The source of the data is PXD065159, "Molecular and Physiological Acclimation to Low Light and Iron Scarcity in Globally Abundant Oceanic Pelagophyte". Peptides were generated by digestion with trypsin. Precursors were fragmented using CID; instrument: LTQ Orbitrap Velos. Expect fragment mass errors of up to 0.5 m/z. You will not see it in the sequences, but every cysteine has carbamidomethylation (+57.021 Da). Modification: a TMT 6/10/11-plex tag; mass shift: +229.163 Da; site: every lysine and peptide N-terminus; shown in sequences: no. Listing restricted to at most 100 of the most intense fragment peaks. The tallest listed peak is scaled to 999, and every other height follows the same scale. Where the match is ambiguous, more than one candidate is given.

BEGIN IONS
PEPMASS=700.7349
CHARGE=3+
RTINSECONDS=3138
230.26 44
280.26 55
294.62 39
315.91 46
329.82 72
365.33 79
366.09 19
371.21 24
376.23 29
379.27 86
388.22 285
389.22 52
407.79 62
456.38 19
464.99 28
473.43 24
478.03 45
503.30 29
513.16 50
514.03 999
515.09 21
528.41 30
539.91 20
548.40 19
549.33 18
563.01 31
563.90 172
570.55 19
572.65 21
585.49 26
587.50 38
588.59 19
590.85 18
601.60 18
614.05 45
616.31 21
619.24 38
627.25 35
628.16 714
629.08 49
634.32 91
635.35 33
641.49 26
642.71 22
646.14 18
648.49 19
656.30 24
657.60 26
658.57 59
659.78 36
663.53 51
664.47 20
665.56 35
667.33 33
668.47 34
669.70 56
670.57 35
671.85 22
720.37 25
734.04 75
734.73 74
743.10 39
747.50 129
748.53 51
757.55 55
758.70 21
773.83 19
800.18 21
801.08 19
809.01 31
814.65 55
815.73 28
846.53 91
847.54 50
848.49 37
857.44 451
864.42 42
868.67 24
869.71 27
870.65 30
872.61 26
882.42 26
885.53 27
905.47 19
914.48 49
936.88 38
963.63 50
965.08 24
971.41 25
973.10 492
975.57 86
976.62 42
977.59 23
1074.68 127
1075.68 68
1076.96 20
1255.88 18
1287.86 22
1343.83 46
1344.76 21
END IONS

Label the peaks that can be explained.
{"379.27": "b3++", "388.22": "y4+", "389.22": "y4+ iso1", "503.30": "y5+", "514.03": "b6++", "587.50": "b1+", "588.59": "b1+ iso1", "616.31": "y6-H2O+", "628.16": "b8++", "634.32": "y6+", "635.35": "y6+ iso1", "641.49": "b2-NH3+", "658.57": "b2+", "734.04": "b10++", "747.50": "y7+", "748.53": "y7+ iso1", "814.65": "b4+", "815.73": "b4+ iso1", "846.53": "y8+", "847.54": "y8+ iso1", "857.44": "b12++", "885.53": "b13++", "963.63": "b15++", "975.57": "y9+", "976.62": "y9+ iso1", "1074.68": "y10+", "1075.68": "y10+ iso1", "1343.83": "y13+", "1344.76": "y13+ iso1"}

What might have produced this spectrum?
KAVGPDVEVIMDGGVR, 99%

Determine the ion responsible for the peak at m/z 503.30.
m/z 503.30 = y5+; the last 5 residues (DGGVR), charge 1+.

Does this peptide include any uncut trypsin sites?
1, located after K1.